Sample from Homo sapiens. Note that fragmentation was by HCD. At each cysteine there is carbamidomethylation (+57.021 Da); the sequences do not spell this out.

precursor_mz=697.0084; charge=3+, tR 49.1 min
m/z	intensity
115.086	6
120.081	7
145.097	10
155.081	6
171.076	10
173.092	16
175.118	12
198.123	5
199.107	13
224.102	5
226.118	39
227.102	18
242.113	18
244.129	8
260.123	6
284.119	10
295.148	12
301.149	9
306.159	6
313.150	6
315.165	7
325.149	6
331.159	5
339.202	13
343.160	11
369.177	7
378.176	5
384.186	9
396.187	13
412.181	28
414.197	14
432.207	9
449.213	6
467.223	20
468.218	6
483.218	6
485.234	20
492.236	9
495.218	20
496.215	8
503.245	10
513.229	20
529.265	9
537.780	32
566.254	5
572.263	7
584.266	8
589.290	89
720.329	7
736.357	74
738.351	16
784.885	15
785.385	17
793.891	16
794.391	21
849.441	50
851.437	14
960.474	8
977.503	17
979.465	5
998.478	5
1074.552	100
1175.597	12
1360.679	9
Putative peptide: ATSTAAPEGQTPQIFPWMR
Estimated probability: 0.99
Other possibilities: none
Modifications: none
Calculated monoisotopic mass: 2088.0099 Da
Mass error: -3.1 ppm
Explained intensity: 80%
Backbone bonds with an ion: 14 of 18
Protein match: Homeobox protein Hox-B5 (HOXB5, P09067)
Protein positions: 163-181
Residues the ladder does not order: A1-T2, T4-A5, P7-E8, G9-Q10
Peak labels: 120.081 = immonium F; 145.097 = a2; 155.081 = b2-H2O; 173.092 = b2; 175.118 = y1; 198.123 = int PQ-CO; 199.107 = int TP; 226.118 = int PQ; 227.102 = int PE; 242.113 = b3-H2O; 244.129 = int TAA; 260.123 = b3; 295.148 = y4 2+; 306.159 = y2; 331.159 = int STAA; 339.202 = int PQI; 343.160 = b4-H2O; 369.177 = int AAPE; 384.186 = int GQTP; 412.181 = int PEGQ; 414.197 = b5-H2O; 432.207 = b5; 485.234 = b6-H2O; 492.236 = y3; 503.245 = b6; 513.229 = int PEGQT; 529.265 = y8-NH3 2+; 537.780 = y8 2+; 572.263 = y4-NH3; 589.290 = y4; 736.357 = y5; 784.885 = y13-H2O 2+; 785.385 = y13-H2O 2+ isotope; 793.891 = y13 2+; 794.391 = y13 2+ isotope; 849.441 = y6; 960.474 = y7-NH3; 977.503 = y7; 1074.552 = y8; 1175.597 = y9; 1360.679 = y11